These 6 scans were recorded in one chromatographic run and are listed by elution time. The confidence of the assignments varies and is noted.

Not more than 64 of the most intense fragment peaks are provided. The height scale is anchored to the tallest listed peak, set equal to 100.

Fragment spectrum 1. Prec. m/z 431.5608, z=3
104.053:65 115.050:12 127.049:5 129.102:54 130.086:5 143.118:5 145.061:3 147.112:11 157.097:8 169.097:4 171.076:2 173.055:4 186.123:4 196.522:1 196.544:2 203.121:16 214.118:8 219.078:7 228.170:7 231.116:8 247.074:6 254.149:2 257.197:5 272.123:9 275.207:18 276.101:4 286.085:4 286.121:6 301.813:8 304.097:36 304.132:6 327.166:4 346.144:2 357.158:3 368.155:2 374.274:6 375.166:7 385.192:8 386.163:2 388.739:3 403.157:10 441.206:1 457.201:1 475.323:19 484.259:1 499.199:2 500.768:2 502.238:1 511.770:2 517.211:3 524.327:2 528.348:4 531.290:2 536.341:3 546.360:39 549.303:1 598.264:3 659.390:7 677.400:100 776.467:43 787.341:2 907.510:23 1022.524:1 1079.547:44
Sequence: GGVGDMVMATVKK, almost certain
Ions assigned:
y1	147.112
y2	275.207
y3	374.274
y4	475.323
y5	546.360
y6	677.400
y7	776.467
y7^2	388.739
y8	907.510
y9	1022.524
y9^2	511.770
y10	1079.547
b2	115.050
b3	214.118
b5	386.163
b6	517.211
y1-H2O	129.102
y1-NH3	130.086
y2-H2O	257.197
y5-H2O	528.348
y6-H2O	659.390
b5-H2O	368.155
b6-H2O	499.199
b7-H2O	598.264
a3	186.123
int(GD-CO)	145.061
int(GV)	157.097
int(GD)	173.055
int(MV-CO)	203.121
int(DM-CO)	219.078
int(VK)	228.170
int(MV)	231.116
int(DM)	247.074
int(VGD)	272.123
int(MAT-H2O)	286.121
int(GDM)	304.097
int(MAT)	304.132
int(DMV)	346.144
immonium M	104.053

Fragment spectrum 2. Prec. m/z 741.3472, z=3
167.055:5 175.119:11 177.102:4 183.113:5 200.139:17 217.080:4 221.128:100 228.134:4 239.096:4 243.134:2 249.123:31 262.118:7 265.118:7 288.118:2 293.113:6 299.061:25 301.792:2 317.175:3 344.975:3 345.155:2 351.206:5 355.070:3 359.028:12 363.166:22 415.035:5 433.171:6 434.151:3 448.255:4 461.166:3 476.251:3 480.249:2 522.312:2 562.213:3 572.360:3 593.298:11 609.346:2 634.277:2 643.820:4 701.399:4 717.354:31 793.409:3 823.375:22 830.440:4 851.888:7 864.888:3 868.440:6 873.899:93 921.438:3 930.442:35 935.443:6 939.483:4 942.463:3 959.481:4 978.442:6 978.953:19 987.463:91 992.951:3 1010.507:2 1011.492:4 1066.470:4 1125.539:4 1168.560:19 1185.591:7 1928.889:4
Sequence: TFNITN[-17.0265]DFTPEEEEQIRR, more likely than not
Ions assigned:
y1	175.119
y4	572.360
y5	701.399
y5^2	351.206
y6	830.440
y7	959.481
y7^2	480.249
y9	1185.591
y9^2	593.298
y10^2	643.820
y11^2	717.354
y13^2	823.375
y14^2	873.899
y15^2	930.442
y16^2	987.463
b2	249.123
b3	363.166
b4	476.251
y7-NH3	942.463
y9-NH3	1168.560
y14-H2O^2	864.888
y15-H2O^2	921.438
y16-NH3^2	978.953
b3-H2O	345.155
a2	221.128
a4	448.255
int(NI-CO)	200.139
int(NI)	228.134
int(FN)	262.118
int(TN[-17.0265]DF)	461.166

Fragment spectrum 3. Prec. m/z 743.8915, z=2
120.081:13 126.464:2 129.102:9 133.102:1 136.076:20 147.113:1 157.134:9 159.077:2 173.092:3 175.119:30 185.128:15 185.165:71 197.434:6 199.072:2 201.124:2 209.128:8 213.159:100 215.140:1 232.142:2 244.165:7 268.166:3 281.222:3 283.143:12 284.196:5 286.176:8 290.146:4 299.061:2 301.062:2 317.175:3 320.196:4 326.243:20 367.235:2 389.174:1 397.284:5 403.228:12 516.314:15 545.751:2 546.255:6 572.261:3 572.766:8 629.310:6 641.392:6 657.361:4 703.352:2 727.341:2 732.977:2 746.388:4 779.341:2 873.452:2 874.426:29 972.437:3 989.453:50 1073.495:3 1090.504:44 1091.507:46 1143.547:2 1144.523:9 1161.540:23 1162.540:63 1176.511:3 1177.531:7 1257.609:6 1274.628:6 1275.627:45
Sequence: LVIATN[+0.9840]ENDILDR, almost certain
Ions assigned:
y1	175.119
y2	290.146
y3	403.228
y4	516.314
y7	874.426
y8	989.453
y9	1090.504
y9^2	545.751
y10	1161.540
y11	1274.628
b2	213.159
b3	326.243
b4	397.284
y10-NH3	1144.523
y10-H2O^2	572.261
a2	185.165
int(IA-CO)	157.134
int(AT)	173.092
int(IA)	185.128
int(IAT-H2O)	268.166
int(VIA)	284.196
int(IAT)	286.176
y9 isotope	1091.507

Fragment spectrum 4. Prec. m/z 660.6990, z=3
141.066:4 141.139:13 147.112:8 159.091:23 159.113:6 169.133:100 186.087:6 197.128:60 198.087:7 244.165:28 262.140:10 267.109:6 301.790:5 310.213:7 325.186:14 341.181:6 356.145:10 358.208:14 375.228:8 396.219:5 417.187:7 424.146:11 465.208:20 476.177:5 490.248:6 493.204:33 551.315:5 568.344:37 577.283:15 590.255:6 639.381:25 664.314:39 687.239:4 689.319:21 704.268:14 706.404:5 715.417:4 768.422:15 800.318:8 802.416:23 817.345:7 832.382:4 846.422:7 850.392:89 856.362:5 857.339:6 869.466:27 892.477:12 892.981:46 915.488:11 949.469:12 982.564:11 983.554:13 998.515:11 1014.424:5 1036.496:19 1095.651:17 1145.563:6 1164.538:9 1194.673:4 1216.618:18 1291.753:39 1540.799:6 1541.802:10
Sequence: [+26.0157]-VAPEEHPVLLTEAPINPK, highly likely
Ions assigned:
y1	147.112
y2	244.165
y3	358.208
y5	568.344
y6	639.381
y7	768.422
y8	869.466
y9	982.564
y10	1095.651
y12	1291.753
y16^2	892.477
b2	197.128
b6	689.319
b9	998.515
y3-NH3	341.181
y5-NH3	551.315
y13-NH3^2	706.404
a2	169.133
int(EH)	267.109
int(PVL)	310.213
int(PIN)	325.186
int(PEE)	356.145
int(APIN)	396.219
int(PEEH)	493.204
int(PEEHP)	590.255

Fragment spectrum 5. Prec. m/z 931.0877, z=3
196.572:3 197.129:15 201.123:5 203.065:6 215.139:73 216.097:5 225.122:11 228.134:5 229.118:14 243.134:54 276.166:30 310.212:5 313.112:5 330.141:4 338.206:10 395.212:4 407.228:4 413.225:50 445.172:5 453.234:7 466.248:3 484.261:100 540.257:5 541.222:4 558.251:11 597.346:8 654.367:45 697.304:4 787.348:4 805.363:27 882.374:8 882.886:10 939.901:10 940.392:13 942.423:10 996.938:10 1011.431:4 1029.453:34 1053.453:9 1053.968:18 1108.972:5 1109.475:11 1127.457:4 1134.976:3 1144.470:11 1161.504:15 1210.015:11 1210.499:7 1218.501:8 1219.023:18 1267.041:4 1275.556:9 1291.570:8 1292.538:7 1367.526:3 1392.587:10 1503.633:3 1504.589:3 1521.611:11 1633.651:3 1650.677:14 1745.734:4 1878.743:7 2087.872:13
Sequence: ELIDSQNLDLEETFDSHC[+47.9847]GIAHTR, highly likely
Ions assigned:
y2	276.166
y3	413.225
y4	484.261
y5	597.346
y6	654.367
y7	805.363
y8	942.423
y9	1029.453
y10	1144.470
y11	1291.570
y12	1392.587
y13	1521.611
y14	1650.677
y15^2	882.374
y16^2	939.901
y18^2	1053.453
y21^2	1218.501
b2	243.134
y3-H2O	395.212
y4-H2O	466.248
y7-H2O	787.348
y9-H2O	1011.431
y10-NH3	1127.457
y13-H2O	1503.633
y13-NH3	1504.589
y14-NH3	1633.651
y15-H2O	1745.734
y18-H2O	2087.872
y19-NH3^2	1108.972
y21-NH3^2	1210.015
b2-H2O	225.122
b3-H2O	338.206
b4-H2O	453.234
b5-H2O	540.257
a2	215.139
int(ID-CO)	201.123
int(DS)	203.065
int(SQ)	216.097
int(NL)	228.134
int(ID)	229.118
int(SQN)	330.141
y19-NH3^2 isotope	1109.475

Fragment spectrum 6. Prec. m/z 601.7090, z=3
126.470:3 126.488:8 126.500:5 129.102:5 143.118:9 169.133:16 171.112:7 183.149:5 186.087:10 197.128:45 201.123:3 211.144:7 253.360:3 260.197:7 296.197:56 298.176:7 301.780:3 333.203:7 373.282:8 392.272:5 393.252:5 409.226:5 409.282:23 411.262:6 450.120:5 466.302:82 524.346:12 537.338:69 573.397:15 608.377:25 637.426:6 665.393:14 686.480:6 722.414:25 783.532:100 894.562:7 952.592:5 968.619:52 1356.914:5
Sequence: [+26.0157]-VAVLGAAGGIGQPLSLLLK, highly likely
Ions assigned:
y2	260.197
y3	373.282
y5	573.397
y6	686.480
y7	783.532
y7^2	392.272
y9	968.619
b2	197.128
b3	296.197
b4	409.282
b5	466.302
b6	537.338
b7	608.377
b8	665.393
b9	722.414
y1-H2O	129.102
y8-NH3	894.562
a2	169.133
int(AV-CO)	143.118
int(AV)	171.112
int(PL-CO)	183.149
int(GQ)	186.087
int(LS)	201.123
int(PL)	211.144
int(PLS)	298.176
int(PLSL)	411.262
int(PLSLL)	524.346
int(PLSLLL)	637.426

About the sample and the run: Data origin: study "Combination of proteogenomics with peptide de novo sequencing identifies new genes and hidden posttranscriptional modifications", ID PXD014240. Sample origin: Sordaria macrospora. Conditions of this sample: strain: R19027 (wild type); genotype: wild type; genome: PRJNA391581; material: mycelium; time: 7 days; medium: BMM liquid medium; method: trypsin digestion, pH 8. Digestion enzyme: trypsin.